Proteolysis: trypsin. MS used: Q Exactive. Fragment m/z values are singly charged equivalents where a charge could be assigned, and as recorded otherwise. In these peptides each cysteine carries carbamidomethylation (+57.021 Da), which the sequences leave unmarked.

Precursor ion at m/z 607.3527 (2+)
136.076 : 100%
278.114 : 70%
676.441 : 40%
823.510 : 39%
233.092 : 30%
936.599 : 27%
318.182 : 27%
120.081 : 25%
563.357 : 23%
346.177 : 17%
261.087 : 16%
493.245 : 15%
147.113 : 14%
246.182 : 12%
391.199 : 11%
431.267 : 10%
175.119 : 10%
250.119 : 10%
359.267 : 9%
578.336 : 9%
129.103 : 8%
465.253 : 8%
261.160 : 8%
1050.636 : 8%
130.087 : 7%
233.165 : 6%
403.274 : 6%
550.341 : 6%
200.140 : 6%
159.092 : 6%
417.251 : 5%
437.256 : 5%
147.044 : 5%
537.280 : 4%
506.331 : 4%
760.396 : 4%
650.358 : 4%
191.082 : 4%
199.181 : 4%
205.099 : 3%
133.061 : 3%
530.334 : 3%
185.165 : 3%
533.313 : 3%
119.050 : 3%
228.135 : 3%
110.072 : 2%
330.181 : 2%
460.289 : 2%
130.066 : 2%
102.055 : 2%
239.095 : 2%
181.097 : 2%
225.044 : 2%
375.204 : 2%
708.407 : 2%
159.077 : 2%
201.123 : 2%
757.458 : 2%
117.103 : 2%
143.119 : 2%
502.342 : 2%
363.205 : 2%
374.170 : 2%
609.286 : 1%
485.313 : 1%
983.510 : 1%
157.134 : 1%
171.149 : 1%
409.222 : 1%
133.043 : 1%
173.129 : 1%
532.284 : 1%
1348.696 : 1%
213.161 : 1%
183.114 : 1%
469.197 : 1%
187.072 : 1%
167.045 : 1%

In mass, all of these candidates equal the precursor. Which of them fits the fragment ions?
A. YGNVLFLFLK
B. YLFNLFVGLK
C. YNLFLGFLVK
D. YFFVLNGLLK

C fits best.

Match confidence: 99%
Ion assignments: 147.113 is y1+, 246.182 is y2+, 359.267 is y3+, 506.331 is y4+, 563.357 is y5+, 676.441 is y6+, 823.510 is y7+, 936.599 is y8+, 1050.636 is y9+, 278.114 is b2+, 391.199 is b3+, 129.103 is y1-H2O+, 130.087 is y1-NH3+, 460.289 is y8-NH3++, 261.087 is b2-NH3+, 374.170 is b3-NH3+, 250.119 is a2+, 363.205 is a3+, 185.165 is int LV-CO, 200.140 is int NL-CO, 205.099 is int GF, 213.161 is int LV, 228.135 is int NL, 233.165 is int LF-CO, 261.160 is int LF, 318.182 is int FLG, 375.204 is int NLF, 417.251 is int GFLV, 431.267 is int LFLG, 465.253 is int FLGF, 120.081 is imm F, 136.076 is imm Y